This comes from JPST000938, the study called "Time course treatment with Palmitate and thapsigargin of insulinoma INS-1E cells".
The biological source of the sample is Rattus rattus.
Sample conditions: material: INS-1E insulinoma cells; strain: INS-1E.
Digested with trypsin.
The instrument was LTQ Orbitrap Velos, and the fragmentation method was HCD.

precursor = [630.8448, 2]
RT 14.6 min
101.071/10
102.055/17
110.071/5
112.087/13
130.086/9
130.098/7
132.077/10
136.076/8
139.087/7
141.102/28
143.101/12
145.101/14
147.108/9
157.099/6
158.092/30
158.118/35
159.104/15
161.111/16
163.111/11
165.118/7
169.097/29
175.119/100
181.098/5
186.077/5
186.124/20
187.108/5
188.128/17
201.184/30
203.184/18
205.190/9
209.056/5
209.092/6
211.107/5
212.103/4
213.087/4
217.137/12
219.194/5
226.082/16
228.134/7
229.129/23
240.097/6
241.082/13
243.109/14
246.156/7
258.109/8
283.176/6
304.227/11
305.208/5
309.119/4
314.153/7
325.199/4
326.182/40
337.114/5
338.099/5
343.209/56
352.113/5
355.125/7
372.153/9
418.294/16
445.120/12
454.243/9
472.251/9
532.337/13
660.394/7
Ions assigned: 101.071 -> imm(Q), 102.055 -> imm(E), 112.087 -> imm(R-NH3), 158.092 -> y1-NH3, 175.119 -> y1, 229.129 -> y2-NH3, 246.156 -> y2, 305.208 -> cleaved tag, 325.199 -> y3-H2O, 326.182 -> y3-NH3, 343.209 -> y3, 372.153 -> int(NQE), 418.294 -> b1, 454.243 -> y4-H2O, 472.251 -> y4, 532.337 -> b2, 660.394 -> b3
Ranking:
1. (+304.21)-LNQEEPAR, probability 99%
Modified residues: an iTRAQ 8-plex tag on the N-terminus; Error: -2.1 ppm; Bond coverage: 7 of 7; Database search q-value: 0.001; Order taken from the database: none